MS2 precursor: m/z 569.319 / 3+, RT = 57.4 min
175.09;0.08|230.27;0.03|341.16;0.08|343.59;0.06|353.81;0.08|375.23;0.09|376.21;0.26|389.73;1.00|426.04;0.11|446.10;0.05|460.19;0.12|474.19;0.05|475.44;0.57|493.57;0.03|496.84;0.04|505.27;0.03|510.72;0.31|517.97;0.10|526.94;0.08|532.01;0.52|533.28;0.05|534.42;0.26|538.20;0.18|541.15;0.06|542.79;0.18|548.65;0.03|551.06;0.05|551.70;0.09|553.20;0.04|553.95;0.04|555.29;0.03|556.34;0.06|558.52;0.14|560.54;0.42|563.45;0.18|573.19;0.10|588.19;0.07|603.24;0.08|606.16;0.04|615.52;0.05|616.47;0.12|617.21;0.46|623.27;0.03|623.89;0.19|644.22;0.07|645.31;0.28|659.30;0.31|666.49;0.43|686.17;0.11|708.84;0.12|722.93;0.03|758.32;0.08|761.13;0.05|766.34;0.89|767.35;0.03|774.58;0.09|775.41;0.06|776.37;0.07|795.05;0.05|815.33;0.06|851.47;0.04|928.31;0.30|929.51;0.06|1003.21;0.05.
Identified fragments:
  175.09 y1 +R
  460.19 y4 +AVD
  573.19 y5 +L
  686.17 y6 +I
  343.59 y6 2+
  815.33 y7 +E
  928.31 y8 +L
  389.73 b4 2+
  446.10 b5 2+ +L
  510.72 b6 2+ +E
  623.89 b8 2+ +IL
  659.30 b9 2+ +A
  708.84 b10 2+ +V
  766.34 b11 2+ +D
  645.31 b3-H2O
  761.13 b4-NH3
  563.45 parent-H2O 3+
Candidates, best first:
* (tmt)-NRYDLEILAVDR, probability 0.99
PTMs: a TMT 6/10/11-plex tag on the N-terminus; Formula: C72[13C]4H125N20[15N]O23; Calculated mass: 1704.9362 Da; Intensity explained: 43%; Backbone bonds with an ion: 8 of 11; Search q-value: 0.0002; Protein: Protocadherin Fat 3 (Fat3, Q8BNA6); Position in protein: 224-235; Observed mass: 1704.935 Da; Residues whose order the peaks leave open: N1-D4

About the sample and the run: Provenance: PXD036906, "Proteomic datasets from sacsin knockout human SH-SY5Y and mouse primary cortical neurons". The sample material stems from Mus musculus. Cleaved with trypsin. Spectra were acquired by CID fragmentation. Low-resolution MS/MS; allow 0.5 m/z on fragment masses.